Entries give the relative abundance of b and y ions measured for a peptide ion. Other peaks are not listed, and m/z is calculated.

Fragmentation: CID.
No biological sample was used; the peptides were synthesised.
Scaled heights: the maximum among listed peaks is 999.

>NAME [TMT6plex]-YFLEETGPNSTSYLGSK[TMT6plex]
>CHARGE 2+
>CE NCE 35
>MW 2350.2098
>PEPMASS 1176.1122
376.2757 = 120 [y1],
393.2336 = 200 [b1],
463.3078 = 100 [y2],
520.3292 = 460 [y3],
540.3019 = 400 [b2],
633.4133 = 310 [y4],
653.3860 = 410 [b3],
782.4286 = 759 [b4],
796.4766 = 200 [y5],
883.5087 = 440 [y6],
911.4712 = 879 [b5],
979.9991 = 10 [y16(2+)],
984.5563 = 280 [y7],
1012.5189 = 709 [b6],
1069.5403 = 559 [b7],
1071.5884 = 230 [y8],
1166.5931 = 120 [b8],
1185.6312 = 40 [y9],
1280.6360 = 140 [b9],
1282.6841 = 699 [y10],
1339.7056 = 999 [y11],
1367.6681 = 120 [b10],
1440.7532 = 759 [y12],
1468.7157 = 90 [b11],
1555.7478 = 90 [b12],
1569.7958 = 500 [y13],
1698.8384 = 340 [y14],
1718.8112 = 120 [b13],
1811.9225 = 160 [y15],
1831.8951 = 290 [b14],
1888.9166 = 70 [b15],
1958.9908 = 200 [y16],
1975.9486 = 80 [b16]

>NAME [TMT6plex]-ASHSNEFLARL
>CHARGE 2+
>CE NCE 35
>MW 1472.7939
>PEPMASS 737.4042
301.2073 = 55 [b1],
359.2401 = 19 [y3],
363.6902 = 37 [b5(2+)],
388.2393 = 74 [b2],
428.2115 = 92 [b6(2+)],
472.3242 = 19 [y4],
501.7458 = 185 [b7(2+)],
525.2983 = 74 [b3],
543.7881 = 37 [y9(2+)],
558.2878 = 111 [b8(2+)],
587.3042 = 19 [y10(2+)],
593.8063 = 999 [b9(2+)],
612.3303 = 37 [b4],
619.3926 = 204 [y5],
671.8569 = 351 [b10(2+)],
726.3732 = 37 [b5],
748.4352 = 19 [y6],
855.4158 = 185 [b6],
862.4781 = 55 [y7],
949.5101 = 130 [y8],
1002.4843 = 74 [b7],
1086.5691 = 92 [y9],
1115.5682 = 74 [b8],
1173.6011 = 148 [y10],
1186.6053 = 55 [b9]

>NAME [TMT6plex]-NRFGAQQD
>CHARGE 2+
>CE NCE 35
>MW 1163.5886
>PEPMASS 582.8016
262.1034 = 20 [y2],
344.2131 = 50 [b1],
352.7057 = 40 [b4(2+)],
388.2242 = 50 [b5(2+)],
390.1619 = 50 [y3],
452.2535 = 330 [b6(2+)],
461.1991 = 150 [y4],
500.3142 = 80 [b2],
516.2828 = 999 [b7(2+)],
518.2205 = 70 [y5],
647.3827 = 20 [b3],
665.2889 = 30 [y6],
704.4041 = 40 [b4],
775.4412 = 130 [b5],
821.3900 = 50 [y7],
903.4998 = 70 [b6]

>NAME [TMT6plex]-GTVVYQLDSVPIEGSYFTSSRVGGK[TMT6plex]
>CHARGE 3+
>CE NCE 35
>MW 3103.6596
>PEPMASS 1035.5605
376.2757 = 50 [y1],
388.2393 = 50 [b2],
433.2972 = 20 [y2],
460.2798 = 20 [y7(2+)],
487.3078 = 141 [b3],
490.3187 = 61 [y3],
510.8036 = 20 [y8(2+)],
584.3378 = 30 [y9(2+)],
586.3762 = 272 [b4],
589.3871 = 71 [y4],
665.8694 = 30 [y10(2+)],
709.3855 = 20 [y11(2+)],
737.8962 = 212 [y12(2+)],
745.4882 = 20 [y5],
749.4395 = 151 [b5],
802.4175 = 121 [y13(2+)],
832.5202 = 40 [y6],
858.9595 = 40 [y14(2+)],
877.4981 = 262 [b6],
907.4859 = 999 [y15(2+)],
919.5522 = 61 [y7],
957.0201 = 151 [y16(2+)],
990.5822 = 141 [b7],
1000.5361 = 767 [y17(2+)],
1020.5999 = 151 [y8],
1058.0496 = 141 [y18(2+)],
1105.6091 = 444 [b8],
1114.5917 = 172 [y19(2+)],
1167.6683 = 91 [y9],
1178.6210 = 91 [y20(2+)],
1192.6411 = 151 [b9],
1258.6472 = 61 [b21(2+)],
1260.1526 = 172 [y21(2+)],
1291.7096 = 202 [b10],
1308.1814 = 20 [b22(2+)],
1309.6868 = 242 [y22(2+)],
1330.7317 = 40 [y10],
1336.6921 = 30 [b23(2+)],
1359.2211 = 40 [y23(2+)],
1365.2029 = 61 [b24(2+)],
1388.7623 = 30 [b11],
1409.7449 = 40 [y24(2+)],
1417.7637 = 50 [y11],
1474.7852 = 434 [y12],
1501.8463 = 20 [b12],
1603.8278 = 61 [y13],
1630.8889 = 50 [b13],
1716.9119 = 30 [y14],
1813.9646 = 333 [y15],
1913.0330 = 30 [y16]

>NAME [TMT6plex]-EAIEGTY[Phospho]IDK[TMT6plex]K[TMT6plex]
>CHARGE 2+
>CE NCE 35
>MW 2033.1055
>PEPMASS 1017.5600
359.2128 = 90 [b1],
376.2757 = 40 [y1],
430.2499 = 130 [b2],
543.3340 = 160 [b3],
672.3766 = 370 [b4],
681.8754 = 30 [y7(2+)],
729.3980 = 40 [b5],
733.5336 = 999 [y2],
802.9387 = 20 [y9(2+)],
829.9258 = 40 [b10(2+)],
830.4457 = 90 [b6],
838.4572 = 70 [y10(2+)],
848.5605 = 70 [y3],
961.6447 = 80 [y4],
1073.4753 = 30 [b7],
1186.5594 = 50 [b8],
1204.6743 = 70 [y5],
1301.5864 = 599 [b9],
1305.7219 = 20 [y6],
1362.7434 = 260 [y7],
1491.7860 = 30 [y8],
1604.8701 = 20 [y9],
1658.8442 = 40 [b10],
1675.9072 = 50 [y10]

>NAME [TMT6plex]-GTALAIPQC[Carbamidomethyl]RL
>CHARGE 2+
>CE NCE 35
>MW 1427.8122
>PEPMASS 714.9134
287.1917 = 50 [b1],
288.2030 = 20 [y2],
388.2393 = 110 [b2],
429.2367 = 30 [y7(2+)],
448.2337 = 30 [y3],
459.2765 = 240 [b3],
485.7787 = 10 [y8(2+)],
571.8212 = 40 [y10(2+)],
572.3605 = 390 [b4],
576.2922 = 30 [y4],
643.3976 = 999 [b5],
649.3660 = 500 [b10(2+)],
673.3450 = 929 [y5],
756.4817 = 999 [b6],
786.4291 = 230 [y6],
853.5345 = 20 [b7],
857.4662 = 360 [y7],
970.5502 = 190 [y8],
981.5930 = 60 [b8],
1041.5874 = 170 [y9],
1141.6237 = 20 [b9],
1142.6350 = 110 [y10]

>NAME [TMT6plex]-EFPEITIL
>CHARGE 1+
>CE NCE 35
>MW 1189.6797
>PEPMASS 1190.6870
359.2128 = 50 [b1],
506.2812 = 270 [b2],
588.3603 = 30 [y5],
603.3340 = 40 [b3],
685.4131 = 60 [y6],
732.3766 = 410 [b4],
832.4815 = 60 [y7],
845.4606 = 480 [b5],
946.5083 = 569 [b6],
1059.5924 = 999 [b7]

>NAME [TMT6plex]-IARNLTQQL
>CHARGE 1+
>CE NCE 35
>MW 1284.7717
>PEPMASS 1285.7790
414.2914 = 140 [b2],
570.3925 = 340 [b3],
684.4354 = 210 [b4],
716.3937 = 20 [y6],
797.5195 = 110 [b5],
872.4948 = 150 [y7],
898.5671 = 300 [b6],
943.5320 = 200 [y8],
1026.6257 = 749 [b7],
1154.6843 = 999 [b8]

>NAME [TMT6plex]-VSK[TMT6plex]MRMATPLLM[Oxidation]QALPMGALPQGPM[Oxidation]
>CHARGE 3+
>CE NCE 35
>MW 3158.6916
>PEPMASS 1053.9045
320.1275 = 20 [y3],
545.2388 = 170 [y5],
658.3229 = 20 [y6],
682.4014 = 20 [b8(2+)],
786.3815 = 10 [y8],
787.4698 = 20 [b10(2+)],
844.0118 = 30 [b11(2+)],
904.5690 = 20 [b4],
917.4219 = 20 [y9],
981.5588 = 40 [b13(2+)],
1014.4747 = 130 [y10],
1017.0773 = 80 [b14(2+)],
1073.6194 = 300 [b15(2+)],
1127.5587 = 10 [y11],
1187.6660 = 60 [b17(2+)],
1216.1768 = 30 [b18(2+)],
1251.6953 = 180 [b19(2+)],
1262.7477 = 20 [b7],
1308.2373 = 999 [b20(2+)],
1363.7954 = 20 [b8],
1420.7930 = 140 [b22(2+)],
1449.3037 = 110 [b23(2+)]